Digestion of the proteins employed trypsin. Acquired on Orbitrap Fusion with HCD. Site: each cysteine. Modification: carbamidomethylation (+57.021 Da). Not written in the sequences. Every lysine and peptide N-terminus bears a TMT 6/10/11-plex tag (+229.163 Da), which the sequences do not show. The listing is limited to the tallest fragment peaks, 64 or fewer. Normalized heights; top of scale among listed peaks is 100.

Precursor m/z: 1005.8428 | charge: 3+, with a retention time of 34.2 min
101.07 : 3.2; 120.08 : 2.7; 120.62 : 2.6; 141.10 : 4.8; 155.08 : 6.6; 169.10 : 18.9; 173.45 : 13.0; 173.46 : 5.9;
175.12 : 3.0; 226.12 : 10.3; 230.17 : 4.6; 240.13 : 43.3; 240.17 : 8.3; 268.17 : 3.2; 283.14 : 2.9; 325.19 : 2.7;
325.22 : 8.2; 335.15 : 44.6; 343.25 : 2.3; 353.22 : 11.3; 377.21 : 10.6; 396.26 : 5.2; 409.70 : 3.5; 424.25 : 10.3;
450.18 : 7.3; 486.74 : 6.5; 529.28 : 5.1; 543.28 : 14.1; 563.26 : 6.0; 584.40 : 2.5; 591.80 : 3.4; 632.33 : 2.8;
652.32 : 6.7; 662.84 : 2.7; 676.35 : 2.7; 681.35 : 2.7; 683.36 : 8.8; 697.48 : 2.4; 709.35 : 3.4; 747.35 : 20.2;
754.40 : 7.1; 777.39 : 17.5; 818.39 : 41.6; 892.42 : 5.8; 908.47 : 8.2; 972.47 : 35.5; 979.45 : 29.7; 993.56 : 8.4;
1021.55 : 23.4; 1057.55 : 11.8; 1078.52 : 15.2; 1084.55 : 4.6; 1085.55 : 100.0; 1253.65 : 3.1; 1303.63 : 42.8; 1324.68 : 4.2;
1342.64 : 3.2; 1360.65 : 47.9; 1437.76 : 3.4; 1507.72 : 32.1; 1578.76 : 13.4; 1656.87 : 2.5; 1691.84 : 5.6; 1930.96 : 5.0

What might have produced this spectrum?
M(+15.99)PGTDAPGIPAALAFGPQVSDTLLDCR, confident

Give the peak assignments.
101.07 -> immonium Q; 120.08 -> immonium F; 141.10 -> int(AP-CO); 155.08 -> int(PG); 169.10 -> int(AP); 175.12 -> y1; 226.12 -> int(PQ); 230.17 -> tag ion; 240.13 -> int(PAA); 268.17 -> int(PGI); 283.14 -> int(GPQ); 325.19 -> int(PQV); 335.15 -> y2; 353.22 -> int(IPAA); 377.21 -> b1; 424.25 -> int(PAALA); 450.18 -> y3; 563.26 -> y4; 632.33 -> b4; 652.32 -> y11(2+); 676.35 -> y5; 683.36 -> b5-CH4SO; 747.35 -> b5; 754.40 -> b6-CH4SO; 777.39 -> y6; 818.39 -> b6; 892.42 -> y7; 908.47 -> b8-CH4SO; 972.47 -> b8; 979.45 -> y8; 1021.55 -> b9-CH4SO; 1057.55 -> a9; 1078.52 -> y9; 1085.55 -> b9; 1253.65 -> b11; 1303.63 -> y11; 1324.68 -> b12; 1342.64 -> y12-H2O; 1360.65 -> y12; 1437.76 -> b13; 1507.72 -> y13; 1578.76 -> y14; 1691.84 -> y15; 1930.96 -> y18